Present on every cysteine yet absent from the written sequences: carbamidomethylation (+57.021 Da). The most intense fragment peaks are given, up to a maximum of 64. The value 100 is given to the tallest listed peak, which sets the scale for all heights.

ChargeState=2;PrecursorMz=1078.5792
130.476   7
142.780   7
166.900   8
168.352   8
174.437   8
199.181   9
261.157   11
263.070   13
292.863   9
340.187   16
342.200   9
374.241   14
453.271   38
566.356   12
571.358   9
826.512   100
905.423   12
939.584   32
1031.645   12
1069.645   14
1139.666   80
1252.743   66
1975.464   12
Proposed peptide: IIDM[Oxidation]SDNVIAELPLELINK - high, 90%
Mods: oxidation on M4; Monoisotopic mass: 2155.1446 Da; Share of listed intensity explained: 79%; Backbone bonds with an ion: 7 of 18; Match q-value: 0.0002; Protein match: Hemolin (LOC113500009, A0A7E5W7H7); Location: 345-363; Observed mass: 2155.144 Da; Residues the ladder does not order: I1-D3, M4-V8, A10-E11, P13-L16, N18-K19
Assigned peaks:
199.181,a2
261.157,y2
263.070,int DM[Oxidation]
340.187,int ELP
342.200,b3
374.241,y3
453.271,int ELPL
566.356,int PLELI
826.512,y7
939.584,y8
1139.666,y10
1252.743,y11

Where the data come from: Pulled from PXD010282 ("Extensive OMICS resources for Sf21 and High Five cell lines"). Species listed for the study: Spodoptera frugiperda and Trichoplusia ni. Digest: trypsin. Peaks come from MaxQuant's processed lists, in which most multiply charged fragments are given as 1+.